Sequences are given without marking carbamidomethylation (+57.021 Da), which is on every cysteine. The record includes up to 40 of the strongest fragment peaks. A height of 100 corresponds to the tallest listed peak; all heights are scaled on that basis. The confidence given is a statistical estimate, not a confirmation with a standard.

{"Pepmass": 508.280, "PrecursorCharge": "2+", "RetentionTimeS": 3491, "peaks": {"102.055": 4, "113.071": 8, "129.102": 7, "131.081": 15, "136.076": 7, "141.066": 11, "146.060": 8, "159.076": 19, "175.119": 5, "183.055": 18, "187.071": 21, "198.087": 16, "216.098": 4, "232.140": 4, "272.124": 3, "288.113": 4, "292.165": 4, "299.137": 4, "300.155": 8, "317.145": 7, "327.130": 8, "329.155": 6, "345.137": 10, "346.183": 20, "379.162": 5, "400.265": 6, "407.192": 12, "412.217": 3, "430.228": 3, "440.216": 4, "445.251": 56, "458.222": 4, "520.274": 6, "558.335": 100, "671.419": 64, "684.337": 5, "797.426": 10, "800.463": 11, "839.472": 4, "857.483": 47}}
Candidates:
1) GTGEILVNGR (confidence 99%)
Modified residues: none
Chemical formula: C42H74N14O15
Calculated mass: 1014.5458 Da
Matched intensity: 80%
Bond coverage: 8 of 9
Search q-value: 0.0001
Species: Saccharomyces cerevisiae
Neutral mass: 1014.545 Da
Order taken from the database: G1-T2
Fragment annotation:
mz,ion
102.055,E immonium
131.081,a2
141.066,b2-H2O
159.076,b2
175.119,y1
187.071,int(GE)
198.087,b3-H2O
216.098,b3
232.140,y2
300.155,int(GEI)
317.145,a4
327.130,b4-H2O
329.155,y3-NH3
345.137,b4
346.183,y3
430.228,a5
440.216,b5-H2O
445.251,y4
458.222,b5
558.335,y5
671.419,y6
800.463,y7
839.472,y8-H2O
857.483,y8

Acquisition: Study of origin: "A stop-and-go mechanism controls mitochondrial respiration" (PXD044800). Origin (species): Saccharomyces cerevisiae. Digestion protease: trypsin. Mass spectrometer used: Orbitrap Exploris 480.